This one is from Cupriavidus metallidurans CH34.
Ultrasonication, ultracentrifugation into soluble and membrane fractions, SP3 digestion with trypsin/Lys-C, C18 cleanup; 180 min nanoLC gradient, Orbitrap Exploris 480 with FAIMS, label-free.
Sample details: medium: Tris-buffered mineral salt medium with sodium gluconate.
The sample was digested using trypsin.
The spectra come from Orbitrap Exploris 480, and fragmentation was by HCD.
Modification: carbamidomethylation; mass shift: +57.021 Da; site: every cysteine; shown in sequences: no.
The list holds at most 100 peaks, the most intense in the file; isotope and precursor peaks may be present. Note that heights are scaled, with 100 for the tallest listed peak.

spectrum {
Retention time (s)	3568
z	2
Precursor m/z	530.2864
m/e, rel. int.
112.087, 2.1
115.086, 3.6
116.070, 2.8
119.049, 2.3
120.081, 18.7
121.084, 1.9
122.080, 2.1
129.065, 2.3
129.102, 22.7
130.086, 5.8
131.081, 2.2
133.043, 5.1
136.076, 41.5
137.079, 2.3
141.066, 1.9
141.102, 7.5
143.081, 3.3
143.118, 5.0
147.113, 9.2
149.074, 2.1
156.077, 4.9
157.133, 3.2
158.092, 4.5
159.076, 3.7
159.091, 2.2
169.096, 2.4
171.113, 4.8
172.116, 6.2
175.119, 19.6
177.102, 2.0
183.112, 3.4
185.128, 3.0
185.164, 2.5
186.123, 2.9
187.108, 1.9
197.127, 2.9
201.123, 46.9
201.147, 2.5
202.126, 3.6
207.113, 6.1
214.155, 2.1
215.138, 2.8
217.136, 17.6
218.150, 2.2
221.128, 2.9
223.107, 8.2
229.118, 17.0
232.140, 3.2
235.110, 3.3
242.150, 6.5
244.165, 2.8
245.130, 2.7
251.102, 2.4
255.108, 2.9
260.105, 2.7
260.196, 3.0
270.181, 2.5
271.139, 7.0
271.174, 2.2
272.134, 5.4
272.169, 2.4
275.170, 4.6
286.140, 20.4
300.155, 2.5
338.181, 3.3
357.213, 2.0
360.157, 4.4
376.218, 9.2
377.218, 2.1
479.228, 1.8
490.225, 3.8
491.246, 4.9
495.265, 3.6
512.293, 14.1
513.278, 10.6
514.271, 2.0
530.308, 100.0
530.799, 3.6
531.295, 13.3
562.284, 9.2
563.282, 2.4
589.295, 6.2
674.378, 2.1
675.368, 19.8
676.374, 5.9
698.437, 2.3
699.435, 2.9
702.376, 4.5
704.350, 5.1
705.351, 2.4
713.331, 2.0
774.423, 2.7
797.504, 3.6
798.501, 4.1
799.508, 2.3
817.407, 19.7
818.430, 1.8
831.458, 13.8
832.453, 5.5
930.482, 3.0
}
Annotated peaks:
- y1, 147.113
- y2, 218.150
- y3, 275.170
- y4, 376.218
- y5, 491.246
- y6, 562.284
- y7, 675.368
- y9, 831.458
- b2, 229.118
- b3, 286.140
- y1-H2O, 129.102
- y1-NH3, 130.086
- a2, 201.123
- int LGV, 270.181
- int LAD, 300.155
- a2+i, 202.126
- y4+i, 377.218
- y6+i, 563.282
- y7+i, 676.374
Candidates:
  DLGVLADTGAK, 0.99
Modifications: none; Elemental formula: C45H78N12O17; Monoisotopic mass: 1058.5608 Da; Mass error: -2.4 ppm; Backbone bonds with an ion: 9 of 10; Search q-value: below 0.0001; Protein: Bifunctional protein: Zn-dependent hydrolase including glyoxylases (N-terminal) and Rhodanese-related sulfurtransferase (C-terminal) (Rmet_3484, Q1LHM0); Location: 40-50; Taxon: Cupriavidus metallidurans; Measured neutral mass: 1058.558 Da